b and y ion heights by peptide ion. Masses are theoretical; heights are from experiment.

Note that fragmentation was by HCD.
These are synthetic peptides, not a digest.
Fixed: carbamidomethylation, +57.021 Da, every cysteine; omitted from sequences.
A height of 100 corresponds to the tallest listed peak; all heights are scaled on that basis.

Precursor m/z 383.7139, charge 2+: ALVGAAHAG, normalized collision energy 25
185.128	67	b2
284.135	16	y3
284.197	5	b3
291.653	23	y7++
348.195	3	y8++
355.172	7	y4
426.210	9	y5
483.231	91	y6
582.299	100	y7
695.383	2	y8

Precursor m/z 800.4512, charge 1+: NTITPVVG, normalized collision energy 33
175.108	15	y2
216.098	56	b2
274.176	6	y3
329.182	33	b3
371.229	100	y4
430.230	51	b4
472.277	24	y5
527.282	6	b5
626.351	4	b6
725.419	2	b7

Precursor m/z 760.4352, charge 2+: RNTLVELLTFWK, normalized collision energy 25
147.113	37	y1
333.192	88	y2
413.743	4	b7++
470.285	13	b8++
480.261	27	y3
520.809	26	b9++
581.308	32	y4
584.352	14	b5
687.382	17	b11++
694.392	17	y5
713.394	27	b6
807.476	16	y6
826.478	25	b7
936.519	5	y7
939.562	48	b8
1040.610	48	b9
1187.678	100	b10
1363.762	5	y11
1373.758	38	b11

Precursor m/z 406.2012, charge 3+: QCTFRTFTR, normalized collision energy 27
175.119	6	y1
276.167	8	y2
340.696	22	y5++
414.230	46	y6++
423.235	6	y3
464.754	100	y7++
524.283	10	y4
544.769	23	y8++

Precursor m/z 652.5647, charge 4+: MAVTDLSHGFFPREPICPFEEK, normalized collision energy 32
147.113	28	y1
203.085	91	b2
276.155	36	y2
302.153	24	b3
405.198	10	y3
530.250	3	b10++
630.638	29	y15+++
631.312	21	b6
649.319	33	y5
659.649	19	y16+++
697.344	21	y17+++
701.345	28	y11++
730.361	3	b13++
735.686	24	y18+++
769.369	100	y19+++
774.879	16	y12++
802.391	93	y20+++
809.350	14	y6
826.070	59	y21+++
848.414	12	y13++
876.924	81	y14++
899.951	3	b16++
945.454	57	y15++
979.966	5	b17++
988.970	69	y16++
1019.487	12	y8
1045.512	19	y17++
1102.027	3	b19++
1103.025	22	y18++
1148.529	3	y9
1153.549	31	y19++
1166.548	3	b20++
1401.683	5	y11